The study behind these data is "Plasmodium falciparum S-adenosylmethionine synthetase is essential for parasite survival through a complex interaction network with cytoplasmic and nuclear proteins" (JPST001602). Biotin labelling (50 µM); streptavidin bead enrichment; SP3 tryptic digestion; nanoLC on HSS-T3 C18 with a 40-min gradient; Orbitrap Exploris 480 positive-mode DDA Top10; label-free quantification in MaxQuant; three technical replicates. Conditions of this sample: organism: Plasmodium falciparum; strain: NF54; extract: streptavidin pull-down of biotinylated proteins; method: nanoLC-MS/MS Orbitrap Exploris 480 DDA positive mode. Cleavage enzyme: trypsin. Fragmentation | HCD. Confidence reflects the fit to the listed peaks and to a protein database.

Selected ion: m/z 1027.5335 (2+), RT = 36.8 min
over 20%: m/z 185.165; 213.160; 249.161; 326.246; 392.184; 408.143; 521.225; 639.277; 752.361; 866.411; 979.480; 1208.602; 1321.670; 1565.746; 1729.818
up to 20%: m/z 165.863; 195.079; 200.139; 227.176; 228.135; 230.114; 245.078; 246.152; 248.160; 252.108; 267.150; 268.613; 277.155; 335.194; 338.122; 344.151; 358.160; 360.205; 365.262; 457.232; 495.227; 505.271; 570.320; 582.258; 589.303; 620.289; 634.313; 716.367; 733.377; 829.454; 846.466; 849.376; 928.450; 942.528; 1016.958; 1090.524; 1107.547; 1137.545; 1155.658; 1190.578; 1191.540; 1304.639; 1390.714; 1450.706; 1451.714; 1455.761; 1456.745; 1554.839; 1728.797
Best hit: VLLYDEITQINIGSC(cam)STK, probability 0.99
Molecular formula: C89H148N22O31S; Calculated monoisotopic mass: 2053.0402 Da; Precursor error: +6.0 ppm; Intensity explained: 79%; Bonds covered: 15 of 17; Measured neutral mass: 2053.052 Da
Fragment matches:
248.16  y2 +TK
335.19  y3 +S
495.23  y4 +C(cam)
582.26  y5 +S
639.28  y6 +G
752.36  y7 +I
866.41  y8 +N
979.48  y9 +I
1107.55  y10 +Q
1208.60  y11 +T
1321.67  y12 +I
1450.71  y13 +E
1565.75  y14 +D
1728.80  y15 +Y
213.16  b2 +VL
326.25  b3 +L
733.38  b6 +YDE
846.47  b7 +I
849.38  y8-NH3
1090.52  y10-NH3
1190.58  y11-H2O
1304.64  y12-NH3
1455.76  b13-NH3
185.17  a2
200.14  int. IN-CO
227.18  int. LL
228.14  int. IN
230.11  int. TQ
245.08  int. DE
249.16  int. LY-CO
277.16  int. LY
358.16  int. DEI
392.18  int. LYD
408.14  int. YDE
521.23  int. LYDE
1451.71  y13 M+1